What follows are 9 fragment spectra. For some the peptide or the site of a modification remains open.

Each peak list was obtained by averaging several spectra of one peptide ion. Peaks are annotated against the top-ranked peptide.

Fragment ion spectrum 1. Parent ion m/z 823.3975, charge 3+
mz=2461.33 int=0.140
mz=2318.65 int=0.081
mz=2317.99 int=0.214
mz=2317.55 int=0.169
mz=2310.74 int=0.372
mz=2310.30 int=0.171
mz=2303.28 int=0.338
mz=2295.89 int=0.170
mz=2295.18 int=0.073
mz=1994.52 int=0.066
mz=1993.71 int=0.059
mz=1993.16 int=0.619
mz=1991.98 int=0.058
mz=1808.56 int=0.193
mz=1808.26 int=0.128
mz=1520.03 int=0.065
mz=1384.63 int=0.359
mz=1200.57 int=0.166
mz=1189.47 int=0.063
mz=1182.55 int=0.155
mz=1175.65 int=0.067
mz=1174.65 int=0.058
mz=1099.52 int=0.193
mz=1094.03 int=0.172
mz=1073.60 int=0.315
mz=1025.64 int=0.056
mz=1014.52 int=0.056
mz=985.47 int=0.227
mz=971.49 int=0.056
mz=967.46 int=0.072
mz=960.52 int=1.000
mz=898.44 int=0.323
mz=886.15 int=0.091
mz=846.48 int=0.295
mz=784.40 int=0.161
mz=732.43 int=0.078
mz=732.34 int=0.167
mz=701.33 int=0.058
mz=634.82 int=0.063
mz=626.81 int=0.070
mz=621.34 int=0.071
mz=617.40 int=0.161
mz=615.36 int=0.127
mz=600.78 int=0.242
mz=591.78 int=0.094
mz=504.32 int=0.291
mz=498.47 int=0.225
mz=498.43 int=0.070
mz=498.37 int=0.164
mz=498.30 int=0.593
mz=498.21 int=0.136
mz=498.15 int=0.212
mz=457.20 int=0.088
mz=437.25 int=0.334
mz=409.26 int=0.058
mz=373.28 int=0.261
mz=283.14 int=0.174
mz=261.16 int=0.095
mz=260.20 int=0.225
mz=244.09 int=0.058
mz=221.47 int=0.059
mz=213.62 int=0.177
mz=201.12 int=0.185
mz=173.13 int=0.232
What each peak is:
* 173.13 = a2
* 201.12 = b2
* 260.20 = y2
* 373.28 = y3
* 409.26 = a4
* 437.25 = b4
* 591.78 = b11-H3PO4++
* 617.40 = y5
* 621.34 = b6
* 784.40 = b7
* 898.44 = b8
* 967.46 = b9-H2O
* 985.47 = b9
* 1099.52 = b10
* 1182.55 = b11-H3PO4
What it could be: {"SIVHPSYNSNT[Phospho]LN[Deamidated]N[Deamidated]DIMLIKL": 0.99}

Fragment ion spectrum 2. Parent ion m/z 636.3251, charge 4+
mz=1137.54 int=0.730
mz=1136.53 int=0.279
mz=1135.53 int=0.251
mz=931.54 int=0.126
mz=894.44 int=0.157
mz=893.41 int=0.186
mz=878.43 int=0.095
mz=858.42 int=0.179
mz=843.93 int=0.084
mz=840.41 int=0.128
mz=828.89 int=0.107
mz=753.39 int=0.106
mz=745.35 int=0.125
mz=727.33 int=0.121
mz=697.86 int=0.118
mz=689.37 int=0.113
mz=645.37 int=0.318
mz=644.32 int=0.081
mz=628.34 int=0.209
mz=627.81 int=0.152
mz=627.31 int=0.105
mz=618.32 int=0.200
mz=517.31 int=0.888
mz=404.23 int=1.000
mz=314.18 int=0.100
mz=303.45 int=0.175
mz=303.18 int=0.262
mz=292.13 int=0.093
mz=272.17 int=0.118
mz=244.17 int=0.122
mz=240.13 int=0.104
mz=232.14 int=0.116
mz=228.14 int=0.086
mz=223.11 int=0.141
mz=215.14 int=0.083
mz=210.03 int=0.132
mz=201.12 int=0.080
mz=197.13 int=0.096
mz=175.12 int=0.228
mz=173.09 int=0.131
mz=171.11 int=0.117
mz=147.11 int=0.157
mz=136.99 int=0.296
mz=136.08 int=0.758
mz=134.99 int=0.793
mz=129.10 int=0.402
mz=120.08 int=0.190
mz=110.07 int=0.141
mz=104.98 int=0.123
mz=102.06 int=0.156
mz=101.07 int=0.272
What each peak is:
* 101.07 = imm. Q
* 102.06 = imm. E
* 136.08 = imm. Y
* 175.12 = y1
* 232.14 = y2
* 303.18 = y3
* 314.18 = y6-H2O++
* 404.23 = y4
* 517.31 = y5
* 628.34 = y16+++
* 645.37 = y6
* 1135.53 = b10
* 1136.53 = b10 M+1
What it could be: {"SKDEAEALYQTKYQELQITAGR": 0.90}

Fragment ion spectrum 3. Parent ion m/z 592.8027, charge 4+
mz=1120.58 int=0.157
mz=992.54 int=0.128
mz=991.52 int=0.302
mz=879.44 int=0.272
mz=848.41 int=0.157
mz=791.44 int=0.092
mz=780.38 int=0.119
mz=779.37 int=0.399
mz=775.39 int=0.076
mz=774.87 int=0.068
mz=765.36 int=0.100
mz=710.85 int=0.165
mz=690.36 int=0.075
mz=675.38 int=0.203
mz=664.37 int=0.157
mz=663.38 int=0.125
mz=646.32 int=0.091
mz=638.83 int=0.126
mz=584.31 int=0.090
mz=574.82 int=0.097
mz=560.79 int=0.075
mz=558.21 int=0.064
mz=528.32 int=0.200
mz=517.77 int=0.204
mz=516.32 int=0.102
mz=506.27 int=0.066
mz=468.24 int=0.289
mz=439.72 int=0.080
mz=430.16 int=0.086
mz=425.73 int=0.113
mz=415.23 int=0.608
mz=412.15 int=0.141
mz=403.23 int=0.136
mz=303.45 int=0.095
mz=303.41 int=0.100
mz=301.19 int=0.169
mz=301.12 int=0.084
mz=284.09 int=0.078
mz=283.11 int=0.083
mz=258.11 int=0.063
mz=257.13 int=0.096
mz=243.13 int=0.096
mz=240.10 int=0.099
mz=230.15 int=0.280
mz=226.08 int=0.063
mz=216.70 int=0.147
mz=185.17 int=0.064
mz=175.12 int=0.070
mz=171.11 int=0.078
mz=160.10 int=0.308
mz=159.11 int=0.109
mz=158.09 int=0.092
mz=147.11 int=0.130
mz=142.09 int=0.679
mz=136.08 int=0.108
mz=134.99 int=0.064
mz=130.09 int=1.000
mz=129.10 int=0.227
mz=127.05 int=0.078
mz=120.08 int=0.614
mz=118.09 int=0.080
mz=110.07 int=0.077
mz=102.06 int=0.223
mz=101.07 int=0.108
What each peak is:
* 101.07 = imm. Q
* 102.06 = imm. E
* 110.07 = imm. H
* 120.08 = imm. F
* 129.10 = y1-H2O
* 130.09 = y1-NH3
* 147.11 = y1
* 257.13 = internal NAA
* 403.23 = y4
* 430.16 = internal GN[Deamidated]EQ
* 468.24 = b8++
* 516.32 = y5
* 517.77 = b9++
* 663.38 = y6
* 780.38 = b14-H2O++
* 791.44 = y7
* 879.44 = y16-H2O++
What it could be: {"RLGEHNIDVLEGN[Deamidated]EQFINAAK": 0.90}

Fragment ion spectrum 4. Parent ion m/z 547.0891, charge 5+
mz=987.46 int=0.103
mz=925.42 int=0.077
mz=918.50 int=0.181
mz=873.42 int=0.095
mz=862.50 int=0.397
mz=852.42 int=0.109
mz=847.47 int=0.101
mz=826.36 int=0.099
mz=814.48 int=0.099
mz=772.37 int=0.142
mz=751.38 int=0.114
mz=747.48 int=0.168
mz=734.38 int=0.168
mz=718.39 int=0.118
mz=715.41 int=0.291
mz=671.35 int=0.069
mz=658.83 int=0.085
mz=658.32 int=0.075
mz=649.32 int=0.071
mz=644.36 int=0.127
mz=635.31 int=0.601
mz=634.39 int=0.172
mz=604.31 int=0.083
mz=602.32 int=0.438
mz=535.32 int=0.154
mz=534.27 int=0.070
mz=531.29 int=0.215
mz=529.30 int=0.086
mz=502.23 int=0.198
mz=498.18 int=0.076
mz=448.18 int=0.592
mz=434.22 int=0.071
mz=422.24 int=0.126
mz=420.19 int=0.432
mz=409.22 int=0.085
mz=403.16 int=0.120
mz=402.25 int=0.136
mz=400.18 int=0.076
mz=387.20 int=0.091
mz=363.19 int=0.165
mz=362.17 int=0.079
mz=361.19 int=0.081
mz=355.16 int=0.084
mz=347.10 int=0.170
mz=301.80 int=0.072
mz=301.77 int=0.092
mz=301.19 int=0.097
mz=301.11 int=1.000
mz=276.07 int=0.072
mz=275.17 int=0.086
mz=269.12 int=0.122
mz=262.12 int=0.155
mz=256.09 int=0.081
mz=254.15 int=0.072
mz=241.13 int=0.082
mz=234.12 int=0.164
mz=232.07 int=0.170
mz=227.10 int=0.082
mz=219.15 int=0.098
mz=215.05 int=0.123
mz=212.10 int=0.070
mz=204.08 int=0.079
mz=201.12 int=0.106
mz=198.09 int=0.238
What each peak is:
* 201.12 = b2
* 409.22 = y3
* 635.31 = y5
* 649.32 = y12-H2O++
* 658.32 = y12++
* 658.83 = y12++ M+1
* 734.38 = b7
* 772.37 = y6
* 847.47 = b8
* 873.42 = y7
* 918.50 = b9
* 987.46 = y8
What it could be: {"SLPHVAELALGGTAVGTGLNTHPEYAR": 0.90}

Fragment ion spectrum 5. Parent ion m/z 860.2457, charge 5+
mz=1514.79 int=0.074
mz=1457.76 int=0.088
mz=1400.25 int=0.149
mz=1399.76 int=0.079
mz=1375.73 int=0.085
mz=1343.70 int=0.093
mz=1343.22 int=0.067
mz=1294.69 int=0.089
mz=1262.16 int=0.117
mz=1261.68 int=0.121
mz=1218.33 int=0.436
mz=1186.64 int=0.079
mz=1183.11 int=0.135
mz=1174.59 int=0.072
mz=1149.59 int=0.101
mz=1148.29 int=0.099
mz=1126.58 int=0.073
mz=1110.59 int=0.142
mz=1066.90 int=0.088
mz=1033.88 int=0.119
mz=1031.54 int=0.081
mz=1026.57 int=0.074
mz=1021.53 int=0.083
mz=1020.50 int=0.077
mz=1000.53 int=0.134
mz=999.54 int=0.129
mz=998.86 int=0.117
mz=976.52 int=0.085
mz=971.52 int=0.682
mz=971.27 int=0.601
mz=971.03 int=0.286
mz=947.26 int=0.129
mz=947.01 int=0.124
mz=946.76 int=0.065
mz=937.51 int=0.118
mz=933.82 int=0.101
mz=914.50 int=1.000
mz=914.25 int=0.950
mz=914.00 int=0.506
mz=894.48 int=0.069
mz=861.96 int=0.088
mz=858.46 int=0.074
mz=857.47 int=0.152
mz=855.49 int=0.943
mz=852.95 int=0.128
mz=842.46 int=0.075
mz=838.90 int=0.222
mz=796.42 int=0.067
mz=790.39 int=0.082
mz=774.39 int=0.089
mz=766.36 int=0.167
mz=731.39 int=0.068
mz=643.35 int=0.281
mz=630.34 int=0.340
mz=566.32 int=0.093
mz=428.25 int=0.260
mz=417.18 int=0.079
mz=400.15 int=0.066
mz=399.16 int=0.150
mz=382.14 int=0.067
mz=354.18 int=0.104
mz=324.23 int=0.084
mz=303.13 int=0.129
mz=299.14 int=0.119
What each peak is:
* 299.14 = internal SNP
* 303.13 = b3
* 324.23 = internal PII
* 399.16 = b4-H2O
* 400.15 = b4-NH3
* 417.18 = b4
* 428.25 = y7++
* 566.32 = y9++
* 630.34 = y5
* 855.49 = y7
* 914.00 = y16-H2O++
* 914.50 = y16-H2O++ M+1
* 933.82 = y25+++
* 976.52 = y26+++
* 1033.88 = y28+++
* 1066.90 = y29+++
* 1218.33 = y33+++
* 1343.70 = y11-H2O
* 1400.25 = y25++
What it could be: {"SQSNPMPIIMVTAKGEEVDRIVGLEIGADDYIPKPFNPR": 0.90}

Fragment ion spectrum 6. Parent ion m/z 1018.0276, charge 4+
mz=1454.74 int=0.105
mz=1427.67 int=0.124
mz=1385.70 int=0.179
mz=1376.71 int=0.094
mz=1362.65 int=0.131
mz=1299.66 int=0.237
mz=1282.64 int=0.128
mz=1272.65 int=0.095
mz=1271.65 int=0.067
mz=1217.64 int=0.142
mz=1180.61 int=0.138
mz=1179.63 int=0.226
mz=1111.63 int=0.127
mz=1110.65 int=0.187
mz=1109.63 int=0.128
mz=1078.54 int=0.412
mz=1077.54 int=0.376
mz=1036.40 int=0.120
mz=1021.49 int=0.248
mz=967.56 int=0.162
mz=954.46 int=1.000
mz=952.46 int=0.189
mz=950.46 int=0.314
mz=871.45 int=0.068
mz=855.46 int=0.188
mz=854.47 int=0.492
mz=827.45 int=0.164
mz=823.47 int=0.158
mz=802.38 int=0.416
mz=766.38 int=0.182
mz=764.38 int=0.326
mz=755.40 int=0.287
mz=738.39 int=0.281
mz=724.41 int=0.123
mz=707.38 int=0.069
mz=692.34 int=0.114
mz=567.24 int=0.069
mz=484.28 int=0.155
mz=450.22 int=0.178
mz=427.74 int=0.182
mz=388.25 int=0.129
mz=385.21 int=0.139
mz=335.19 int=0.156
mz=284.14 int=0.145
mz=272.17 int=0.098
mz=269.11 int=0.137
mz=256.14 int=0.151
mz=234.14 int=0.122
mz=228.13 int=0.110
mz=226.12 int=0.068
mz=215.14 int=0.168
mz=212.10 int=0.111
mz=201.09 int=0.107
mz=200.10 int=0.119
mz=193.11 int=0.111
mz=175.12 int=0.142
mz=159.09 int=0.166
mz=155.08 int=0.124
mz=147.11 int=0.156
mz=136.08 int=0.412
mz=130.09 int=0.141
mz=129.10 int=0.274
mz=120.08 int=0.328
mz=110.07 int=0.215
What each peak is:
* 110.07 = imm. H
* 120.08 = b2-NH3++
* 129.10 = y1-H2O
* 130.09 = y1-NH3
* 147.11 = y1
* 385.21 = internal EALA
* 388.25 = y4
* 427.74 = b8++
* 484.28 = b9++
* 692.34 = y13++
* 707.38 = y7-NH3
* 724.41 = y7
* 738.39 = b7-NH3
* 755.40 = b7
* 823.47 = y8
* 854.47 = b8
* 855.46 = b8 M+1
* 967.56 = b9
* 1021.49 = b28+++
* 1282.64 = y12
* 1299.66 = b12
* 1376.71 = y26-H2O++
* 1385.70 = y26++
* 1454.74 = y14
What it could be: {"RVADELAVITC[Carbamidomethyl]APFVTAPN[Deamidated]KFEALATC[Carbamidomethyl]DALVQAHGALK": 0.90}

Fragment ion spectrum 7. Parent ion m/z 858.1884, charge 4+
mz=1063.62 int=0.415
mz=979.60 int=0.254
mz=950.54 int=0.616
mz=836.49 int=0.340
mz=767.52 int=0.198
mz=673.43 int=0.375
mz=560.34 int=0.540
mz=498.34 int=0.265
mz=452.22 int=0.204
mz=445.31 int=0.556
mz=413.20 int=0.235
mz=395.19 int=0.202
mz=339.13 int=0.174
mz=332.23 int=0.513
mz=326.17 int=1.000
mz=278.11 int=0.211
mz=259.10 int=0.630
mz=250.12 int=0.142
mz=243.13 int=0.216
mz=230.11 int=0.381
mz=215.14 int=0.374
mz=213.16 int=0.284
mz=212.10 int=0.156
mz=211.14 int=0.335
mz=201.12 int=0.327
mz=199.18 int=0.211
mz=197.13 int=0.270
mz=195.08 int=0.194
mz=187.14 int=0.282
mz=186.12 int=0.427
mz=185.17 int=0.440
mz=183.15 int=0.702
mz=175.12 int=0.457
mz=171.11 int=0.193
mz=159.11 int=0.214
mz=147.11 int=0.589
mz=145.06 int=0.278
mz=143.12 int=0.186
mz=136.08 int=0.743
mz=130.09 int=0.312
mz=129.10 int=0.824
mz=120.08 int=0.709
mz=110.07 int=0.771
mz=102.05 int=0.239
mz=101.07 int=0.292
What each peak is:
* 101.07 = imm. Q
* 102.05 = imm. E
* 110.07 = imm. H
* 129.10 = y1-H2O
* 130.09 = y1-NH3
* 136.08 = imm. Y
* 143.12 = internal IG-CO
* 145.06 = b2
* 147.11 = y1
* 171.11 = internal IG
* 183.15 = internal PL-CO
* 186.12 = internal GK
* 187.14 = internal TI-CO
* 197.13 = internal TI-H2O
* 201.12 = internal VT
* 211.14 = internal PL
* 212.10 = internal NP
* 215.14 = internal TI
* 230.11 = internal TQ
* 243.13 = internal LE
* 250.12 = internal NY-CO
* 259.10 = b3
* 278.11 = internal NY
* 326.17 = internal PLD
* 332.23 = y3
* 339.13 = b4-NH3
* 413.20 = internal PLDS
* 445.31 = y4
* 452.22 = b5-NH3
* 560.34 = y5
* 673.43 = y6
* 836.49 = y7
* 950.54 = y8
* 1063.62 = y9
What it could be: {"SGNPLDSVTQM[Oxidation]GAQVSHGQLETILNYIDIGKK": 0.90}

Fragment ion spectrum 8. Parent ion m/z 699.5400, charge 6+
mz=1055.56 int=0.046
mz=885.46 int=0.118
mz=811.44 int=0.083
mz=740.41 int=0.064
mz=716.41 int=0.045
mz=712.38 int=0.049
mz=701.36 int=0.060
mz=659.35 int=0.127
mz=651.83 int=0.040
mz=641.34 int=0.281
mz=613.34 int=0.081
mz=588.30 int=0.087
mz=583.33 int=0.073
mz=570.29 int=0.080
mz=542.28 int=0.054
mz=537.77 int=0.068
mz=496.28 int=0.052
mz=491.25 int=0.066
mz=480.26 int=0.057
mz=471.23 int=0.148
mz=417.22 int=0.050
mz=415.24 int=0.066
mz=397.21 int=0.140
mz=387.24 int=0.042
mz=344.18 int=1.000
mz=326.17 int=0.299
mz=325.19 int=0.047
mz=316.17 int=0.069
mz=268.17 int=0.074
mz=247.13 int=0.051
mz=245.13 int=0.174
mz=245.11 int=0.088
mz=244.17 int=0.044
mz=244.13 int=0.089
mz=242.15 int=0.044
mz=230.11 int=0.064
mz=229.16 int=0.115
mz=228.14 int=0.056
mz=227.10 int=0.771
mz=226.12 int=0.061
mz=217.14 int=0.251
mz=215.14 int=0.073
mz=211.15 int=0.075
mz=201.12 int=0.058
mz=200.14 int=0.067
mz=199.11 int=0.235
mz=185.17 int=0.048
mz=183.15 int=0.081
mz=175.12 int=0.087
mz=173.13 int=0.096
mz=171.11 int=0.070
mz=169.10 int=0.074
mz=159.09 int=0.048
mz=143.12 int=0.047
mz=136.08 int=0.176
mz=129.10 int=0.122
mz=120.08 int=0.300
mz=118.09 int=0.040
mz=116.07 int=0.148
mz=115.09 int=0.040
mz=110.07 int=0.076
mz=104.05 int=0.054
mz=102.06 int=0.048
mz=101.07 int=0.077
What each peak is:
* 101.07 = imm. Q
* 102.06 = imm. E
* 110.07 = imm. H
* 120.08 = imm. F
* 136.08 = imm. Y
* 175.12 = y1
* 417.22 = b3
* 480.26 = y9++
* 537.77 = y10++
* 651.83 = y12++
* 701.36 = y13++
* 716.41 = b6
* 885.46 = y8-NH3
What it could be: {"RPYSVILLDEVEKAHPDVFN[Deamidated]ILLQVLDDGRLTDGQGR": 0.60, "something unlisted": 0.40}

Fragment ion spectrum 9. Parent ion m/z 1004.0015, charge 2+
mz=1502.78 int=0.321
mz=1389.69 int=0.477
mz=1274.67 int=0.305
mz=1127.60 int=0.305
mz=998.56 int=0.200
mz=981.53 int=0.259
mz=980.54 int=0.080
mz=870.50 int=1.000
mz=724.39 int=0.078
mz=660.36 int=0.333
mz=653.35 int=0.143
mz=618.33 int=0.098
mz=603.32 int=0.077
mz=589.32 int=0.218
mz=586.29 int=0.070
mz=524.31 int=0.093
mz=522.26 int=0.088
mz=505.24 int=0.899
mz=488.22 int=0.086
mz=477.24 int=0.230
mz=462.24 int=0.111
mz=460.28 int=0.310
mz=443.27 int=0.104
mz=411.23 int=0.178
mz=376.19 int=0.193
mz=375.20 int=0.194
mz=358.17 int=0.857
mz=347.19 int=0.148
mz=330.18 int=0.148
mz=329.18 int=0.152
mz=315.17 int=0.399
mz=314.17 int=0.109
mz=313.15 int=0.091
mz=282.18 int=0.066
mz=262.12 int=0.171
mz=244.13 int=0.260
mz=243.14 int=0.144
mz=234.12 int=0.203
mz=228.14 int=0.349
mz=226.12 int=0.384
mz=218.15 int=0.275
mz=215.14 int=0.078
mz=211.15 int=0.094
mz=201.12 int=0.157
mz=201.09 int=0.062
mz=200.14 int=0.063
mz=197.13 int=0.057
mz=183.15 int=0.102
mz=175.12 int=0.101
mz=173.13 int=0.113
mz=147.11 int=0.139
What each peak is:
* 147.11 = y1
* 183.15 = internal PI-CO
* 200.14 = y2-H2O
* 201.09 = internal AE
* 201.12 = y2-NH3
* 211.15 = internal PI
* 215.14 = a2
* 218.15 = y2
* 226.12 = internal QP
* 243.14 = b2
* 282.18 = internal PIA
* 314.17 = internal IAE
* 329.18 = y3-H2O
* 347.19 = y3
* 376.19 = internal LN[Deamidated]F
* 411.23 = internal PIAE
* 460.28 = y4
* 505.24 = internal LDFE
* 524.31 = internal PIAEL
* 589.32 = y5
* 653.35 = internal PIAELE
* 660.36 = y6
* 870.50 = y8
* 980.54 = y9-H2O
* 981.53 = y9-NH3
* 998.56 = y9
* 1127.60 = y10
* 1274.67 = y11
* 1389.69 = y12
* 1502.78 = y13
What it could be: {"[Acetyl]-SLN[Deamidated]FLDFEQPIAELEAK": 0.99}

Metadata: Material from Escherichia coli was analysed. The data were collected using HCD fragmentation.